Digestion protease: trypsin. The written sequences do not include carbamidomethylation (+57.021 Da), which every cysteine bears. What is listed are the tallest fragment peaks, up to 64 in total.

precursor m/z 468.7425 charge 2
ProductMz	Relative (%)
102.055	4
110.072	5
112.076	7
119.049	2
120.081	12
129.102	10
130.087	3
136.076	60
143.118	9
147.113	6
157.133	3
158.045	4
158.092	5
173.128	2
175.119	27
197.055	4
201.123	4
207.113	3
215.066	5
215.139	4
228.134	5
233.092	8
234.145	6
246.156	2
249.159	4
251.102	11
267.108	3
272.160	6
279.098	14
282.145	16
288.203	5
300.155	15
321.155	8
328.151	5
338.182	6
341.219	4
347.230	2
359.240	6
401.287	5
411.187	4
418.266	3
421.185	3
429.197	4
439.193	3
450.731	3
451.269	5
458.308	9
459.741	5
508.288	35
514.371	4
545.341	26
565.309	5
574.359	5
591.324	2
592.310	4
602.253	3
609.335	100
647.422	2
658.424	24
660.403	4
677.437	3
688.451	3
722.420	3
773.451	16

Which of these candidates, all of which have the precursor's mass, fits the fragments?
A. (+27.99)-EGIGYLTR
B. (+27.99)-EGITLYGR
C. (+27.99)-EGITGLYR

(+27.99)-EGITGLYR, candidate C.

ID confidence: probable
Matched peaks: 175.12 = y_1 +R | 338.18 = y_2 +Y | 451.27 = y_3 +L | 508.29 = y_4 +G | 609.34 = y_5 +T | 722.42 = y_6 +I | 158.05 = b_1 +(+27.99)-E | 215.07 = b_2 +G | 328.15 = b_3 +I | 429.20 = b_4 +T | 158.09 = y_1-17 | 321.16 = y_2-17 | 591.32 = y_5-18 | 592.31 = y_5-17 | 197.06 = b_2-18 | 411.19 = b_4-18 | 300.16 = a_3 | 459.74 = precursor-18^2 | 215.14 = int IT | 272.16 = int GIT | 102.06 = immonium E | 136.08 = immonium Y